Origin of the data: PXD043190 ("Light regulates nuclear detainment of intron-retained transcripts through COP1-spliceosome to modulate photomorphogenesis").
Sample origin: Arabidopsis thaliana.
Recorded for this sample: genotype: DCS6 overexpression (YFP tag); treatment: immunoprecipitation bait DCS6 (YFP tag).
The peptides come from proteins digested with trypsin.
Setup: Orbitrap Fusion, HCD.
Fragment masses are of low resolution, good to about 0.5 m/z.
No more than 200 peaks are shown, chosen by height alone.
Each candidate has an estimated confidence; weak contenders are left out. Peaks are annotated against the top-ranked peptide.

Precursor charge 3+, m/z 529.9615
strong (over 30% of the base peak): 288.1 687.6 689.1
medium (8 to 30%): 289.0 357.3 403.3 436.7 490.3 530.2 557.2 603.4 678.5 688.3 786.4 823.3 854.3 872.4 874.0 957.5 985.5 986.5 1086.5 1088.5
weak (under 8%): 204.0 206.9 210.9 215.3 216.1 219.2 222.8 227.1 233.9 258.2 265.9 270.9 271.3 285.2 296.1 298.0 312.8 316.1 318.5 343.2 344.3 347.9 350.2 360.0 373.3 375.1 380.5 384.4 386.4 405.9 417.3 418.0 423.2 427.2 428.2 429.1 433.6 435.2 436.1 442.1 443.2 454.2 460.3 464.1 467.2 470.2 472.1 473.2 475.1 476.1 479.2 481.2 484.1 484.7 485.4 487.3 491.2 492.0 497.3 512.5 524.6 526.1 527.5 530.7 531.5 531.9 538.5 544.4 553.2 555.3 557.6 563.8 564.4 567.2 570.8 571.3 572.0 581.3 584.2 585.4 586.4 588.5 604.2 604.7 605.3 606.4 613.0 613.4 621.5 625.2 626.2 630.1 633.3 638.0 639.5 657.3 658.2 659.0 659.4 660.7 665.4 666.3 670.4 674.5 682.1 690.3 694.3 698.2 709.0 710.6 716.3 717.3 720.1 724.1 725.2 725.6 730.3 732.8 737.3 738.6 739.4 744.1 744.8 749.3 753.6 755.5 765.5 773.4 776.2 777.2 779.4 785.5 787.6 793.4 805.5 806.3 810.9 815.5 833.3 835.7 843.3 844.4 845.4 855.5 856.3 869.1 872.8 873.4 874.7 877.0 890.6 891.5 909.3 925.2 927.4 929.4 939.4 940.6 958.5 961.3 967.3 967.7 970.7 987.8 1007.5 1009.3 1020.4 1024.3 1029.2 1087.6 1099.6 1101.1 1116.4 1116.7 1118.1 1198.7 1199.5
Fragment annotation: 403.3: y3 +DLR | 490.3: y4 +S | 603.4: y5 +L | 687.6: y12(2+) | 872.4: b8 | 436.7: b8(2+) | 985.5: b9 +L | 786.4: y7-17 | 678.5: y12-18(2+) | 288.1: y2 or a3 | 491.2: y4 M+1 | 787.6: y7-17 M+1
Best match: TITRPSESLLSDLR (99%)
Elemental formula: C67H118N20O24; Calculated mass: 1586.8628 Da; Precursor error: -0.1 ppm; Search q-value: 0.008; Observed mass: 1586.863 Da; Order not fixed by the main ion series: T1-I2, T3-S8, D12-R14